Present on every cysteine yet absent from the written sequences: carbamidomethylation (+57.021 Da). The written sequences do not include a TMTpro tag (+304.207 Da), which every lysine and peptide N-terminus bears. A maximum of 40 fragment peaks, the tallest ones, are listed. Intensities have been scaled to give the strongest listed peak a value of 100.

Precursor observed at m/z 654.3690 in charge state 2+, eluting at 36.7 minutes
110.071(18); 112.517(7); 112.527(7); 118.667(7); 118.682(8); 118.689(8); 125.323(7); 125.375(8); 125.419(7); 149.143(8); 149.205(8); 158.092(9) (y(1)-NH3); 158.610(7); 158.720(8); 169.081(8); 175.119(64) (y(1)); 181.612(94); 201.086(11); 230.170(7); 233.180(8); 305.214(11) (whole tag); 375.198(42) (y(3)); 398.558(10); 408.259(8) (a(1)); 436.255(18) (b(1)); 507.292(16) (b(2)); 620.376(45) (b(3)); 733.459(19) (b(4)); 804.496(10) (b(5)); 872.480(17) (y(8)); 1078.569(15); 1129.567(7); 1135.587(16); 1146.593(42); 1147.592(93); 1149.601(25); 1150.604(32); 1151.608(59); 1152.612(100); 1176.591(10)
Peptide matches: {"MALLAEAER": "confident, 99%"}
Mods: only the fixed ones
Chemical formula: C50[13C]7H99N13[15N]2O17S
Share of listed intensity explained: 29%
Bond coverage: 7 of 8
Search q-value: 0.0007
Protein: Alpha-soluble NSF attachment protein (NAPA, P54920)
Location: 11-19
Precursor neutral mass: 1306.723 Da
Peptide ends: one end was not made by the enzyme

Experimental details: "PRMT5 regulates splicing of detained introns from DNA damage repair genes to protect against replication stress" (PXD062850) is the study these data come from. Organism of origin: Homo sapiens. Digestion protease: trypsin. Spectra were recorded on Orbitrap Eclipse using HCD fragmentation.